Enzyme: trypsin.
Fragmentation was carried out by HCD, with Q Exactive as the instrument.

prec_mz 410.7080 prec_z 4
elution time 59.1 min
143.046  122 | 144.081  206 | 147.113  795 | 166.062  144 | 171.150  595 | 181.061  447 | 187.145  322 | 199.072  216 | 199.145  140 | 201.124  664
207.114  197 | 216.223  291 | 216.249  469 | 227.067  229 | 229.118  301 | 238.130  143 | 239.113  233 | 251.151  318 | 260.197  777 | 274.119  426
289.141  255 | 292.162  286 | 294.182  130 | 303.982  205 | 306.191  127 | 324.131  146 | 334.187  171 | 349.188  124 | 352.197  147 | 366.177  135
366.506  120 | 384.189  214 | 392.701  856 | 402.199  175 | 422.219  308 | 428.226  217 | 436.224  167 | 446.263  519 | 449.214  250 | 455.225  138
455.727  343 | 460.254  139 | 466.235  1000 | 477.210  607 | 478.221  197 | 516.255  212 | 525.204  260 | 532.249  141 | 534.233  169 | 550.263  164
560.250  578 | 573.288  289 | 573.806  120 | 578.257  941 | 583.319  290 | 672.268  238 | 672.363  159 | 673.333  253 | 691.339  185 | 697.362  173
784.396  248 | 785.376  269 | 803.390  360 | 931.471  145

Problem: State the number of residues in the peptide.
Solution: 14 residues in total.

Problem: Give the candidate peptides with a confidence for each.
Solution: EDLHTLFSNHGEIK
Confidence in the match: almost certain, 99%

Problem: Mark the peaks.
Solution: 147.113 = y1, 227.067 = b2-H2O, 260.197 = y2, 292.162 = y5^2, 324.131 = int HGE, 334.187 = int LHT-H2O, 349.188 = y6^2, 352.197 = int LHT, 366.177 = int DLH, 384.189 = y7-NH3^2, 392.701 = y7^2, 428.226 = y11^3, 446.263 = y4, 466.235 = y8^2, 477.210 = b4-H2O, 578.257 = b5-H2O, 583.319 = y5, 691.339 = b6-H2O, 697.362 = y6, 784.396 = y7, 931.471 = y8

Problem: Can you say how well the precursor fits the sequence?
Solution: The m/z calculates to 410.7073, so the error is +1.6 ppm.

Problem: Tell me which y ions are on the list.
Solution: y1, y2, y4, y5, y6, y7, y8 and y11.

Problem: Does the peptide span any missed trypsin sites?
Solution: No site was missed.

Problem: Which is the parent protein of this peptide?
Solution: Lupus La protein homolog (SSB, P10881), residues 247 to 260.